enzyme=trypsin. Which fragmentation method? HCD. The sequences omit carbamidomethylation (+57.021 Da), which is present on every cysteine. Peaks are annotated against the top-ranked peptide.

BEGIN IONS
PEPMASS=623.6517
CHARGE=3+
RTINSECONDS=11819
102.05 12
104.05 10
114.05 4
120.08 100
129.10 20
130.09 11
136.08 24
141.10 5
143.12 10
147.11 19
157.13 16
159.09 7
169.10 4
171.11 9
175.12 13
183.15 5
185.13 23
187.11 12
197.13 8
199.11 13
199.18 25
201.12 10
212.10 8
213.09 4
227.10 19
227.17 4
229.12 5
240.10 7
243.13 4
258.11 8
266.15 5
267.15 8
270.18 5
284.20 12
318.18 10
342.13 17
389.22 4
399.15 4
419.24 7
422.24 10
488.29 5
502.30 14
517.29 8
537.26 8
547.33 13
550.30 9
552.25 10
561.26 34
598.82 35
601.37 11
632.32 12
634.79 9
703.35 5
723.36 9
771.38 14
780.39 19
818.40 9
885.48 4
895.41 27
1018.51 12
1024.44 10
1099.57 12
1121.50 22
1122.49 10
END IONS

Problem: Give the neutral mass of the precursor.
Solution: Applying (m/z − 1.00728) × 3 yields 1867.933 Da.

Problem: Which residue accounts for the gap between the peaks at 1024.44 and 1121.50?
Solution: The spacing of 97.06 matches proline (P), whose residue mass is 97.05.

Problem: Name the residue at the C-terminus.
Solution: Lysine [K].

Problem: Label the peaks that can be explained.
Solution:
mz,ion
147.11,y1 +K
422.24,y3 +FQ
537.26,y4 +D
723.36,y6 +VS
780.39,y7 +G
895.41,y8 +N[+0.9840]
1024.44,y9 +E
1121.50,y10 +P
561.26,y10 2+
634.79,y11 2+ +F
185.13,b2 +IA
284.20,b3 +V
601.37,b6 +VAF
129.10,y1-H2O
130.09,y1-NH3
552.25,y10-H2O 2+
157.13,a2
143.12,int(AV-CO)
169.10,int(VS-H2O)
171.11,int(AV)
187.11,int(VS)
199.11,int(PE-CO)
227.10,int(PE)
270.18,int(AVV)
318.18,int(VAF)
342.13,int(PEN[+0.9840])
399.15,int(PEN[+0.9840]G)
102.05,Imm-E
120.08,Imm-F

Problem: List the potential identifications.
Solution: IAVVAFFPEN[+0.9840]GVSDFQK
ID confidence: high, 99%

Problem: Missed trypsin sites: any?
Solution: Missed sites: 0.

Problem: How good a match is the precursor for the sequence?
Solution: The computed m/z is 623.6525; the error is therefore -1.3 ppm.

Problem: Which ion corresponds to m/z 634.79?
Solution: m/z 634.79: y11 2+, the last 11 residues (FPENGVSDFQK), charge 2+.

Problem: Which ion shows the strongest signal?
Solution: The ion Imm-F gives the peak at m/z 120.08; it corresponds to the immonium ion of phenylalanine.